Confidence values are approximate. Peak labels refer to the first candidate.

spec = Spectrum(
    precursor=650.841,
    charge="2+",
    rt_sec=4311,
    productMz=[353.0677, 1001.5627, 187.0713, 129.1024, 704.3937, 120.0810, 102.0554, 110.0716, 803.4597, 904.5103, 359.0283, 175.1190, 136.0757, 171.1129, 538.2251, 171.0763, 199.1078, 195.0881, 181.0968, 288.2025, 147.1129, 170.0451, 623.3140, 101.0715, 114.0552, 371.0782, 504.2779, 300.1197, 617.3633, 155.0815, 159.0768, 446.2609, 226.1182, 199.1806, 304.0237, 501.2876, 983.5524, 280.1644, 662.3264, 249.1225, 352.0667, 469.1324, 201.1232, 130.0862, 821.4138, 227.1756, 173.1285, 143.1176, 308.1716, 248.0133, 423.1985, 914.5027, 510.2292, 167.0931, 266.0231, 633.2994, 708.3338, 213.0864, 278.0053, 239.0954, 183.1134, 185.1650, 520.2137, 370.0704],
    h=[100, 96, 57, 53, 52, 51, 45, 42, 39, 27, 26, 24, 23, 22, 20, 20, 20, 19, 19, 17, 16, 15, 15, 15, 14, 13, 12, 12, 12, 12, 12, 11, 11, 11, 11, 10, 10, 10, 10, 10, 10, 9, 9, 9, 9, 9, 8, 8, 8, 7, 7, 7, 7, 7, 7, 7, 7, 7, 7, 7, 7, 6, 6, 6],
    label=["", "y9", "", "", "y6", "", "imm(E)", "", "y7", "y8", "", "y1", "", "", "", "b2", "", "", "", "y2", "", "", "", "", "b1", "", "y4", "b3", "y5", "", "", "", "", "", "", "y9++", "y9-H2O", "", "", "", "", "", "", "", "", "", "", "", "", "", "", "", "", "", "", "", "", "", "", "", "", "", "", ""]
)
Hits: {"[Acetyl]-AGEPTVSLSELR": 0.99}
PTMs: acetylation on the N-terminus
Calculated mass: 1299.6670 Da
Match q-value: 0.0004
Precursor neutral mass: 1299.667 Da

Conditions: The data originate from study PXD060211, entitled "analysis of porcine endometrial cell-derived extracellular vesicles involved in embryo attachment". The sample analysed here came from Sus scrofa domesticus. The study asks how hormone treatment of primary porcine endometrial cells changes the protein cargo of their secreted extracellular vesicles and their effect on embryo attachment. Vesicles from untreated cells and from cells treated with diestrus-like estradiol plus progesterone were compared by proteomics, with three biological replicates per group. Sample details: strain: primary endometrial cells; material: extracellular vesicles from cell culture medium; medium: DMEM without fetal bovine serum. Protease: trypsin. Tandem mass spectra were obtained on Q Exactive.